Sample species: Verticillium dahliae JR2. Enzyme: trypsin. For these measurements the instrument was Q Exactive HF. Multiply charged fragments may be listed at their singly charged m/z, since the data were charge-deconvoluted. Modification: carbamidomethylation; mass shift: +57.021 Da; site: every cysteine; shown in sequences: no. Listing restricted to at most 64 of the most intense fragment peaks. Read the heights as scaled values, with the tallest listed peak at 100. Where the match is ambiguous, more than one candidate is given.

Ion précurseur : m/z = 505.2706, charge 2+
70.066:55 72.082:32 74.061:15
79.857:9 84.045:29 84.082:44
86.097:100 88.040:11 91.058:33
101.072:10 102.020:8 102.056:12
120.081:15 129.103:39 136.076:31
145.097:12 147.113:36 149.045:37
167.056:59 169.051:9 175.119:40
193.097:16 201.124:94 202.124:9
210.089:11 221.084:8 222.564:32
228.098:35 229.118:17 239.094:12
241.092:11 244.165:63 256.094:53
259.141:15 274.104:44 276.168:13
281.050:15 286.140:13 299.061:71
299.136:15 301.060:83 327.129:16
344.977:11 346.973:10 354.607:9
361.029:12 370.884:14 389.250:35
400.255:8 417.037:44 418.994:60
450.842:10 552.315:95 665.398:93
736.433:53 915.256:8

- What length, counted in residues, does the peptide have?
  Its length is 9 residues.

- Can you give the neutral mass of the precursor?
  That works out to 1008.527 Da: (m/z − 1.00728) × 2.

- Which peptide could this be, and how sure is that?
    DGTALYLTR (prob. 99%)

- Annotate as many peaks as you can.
  86.097 = imm(L/I); 552.315 = y4; 665.398 = y5; 736.433 = y6; 256.094 = b3-H2O; 274.104 = b3; 175.119 = y1; 389.250 = y3; 136.076 = imm(Y); 327.129 = b4-H2O; 259.141 = y2-NH3; 74.061 = imm(T); 276.168 = y2; 88.040 = a1

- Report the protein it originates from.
  arginine--tRNA ligase (BJF96_g3252, A0AA45ANG8), residues 374 to 382 (other genes whose proteins hold it: 1).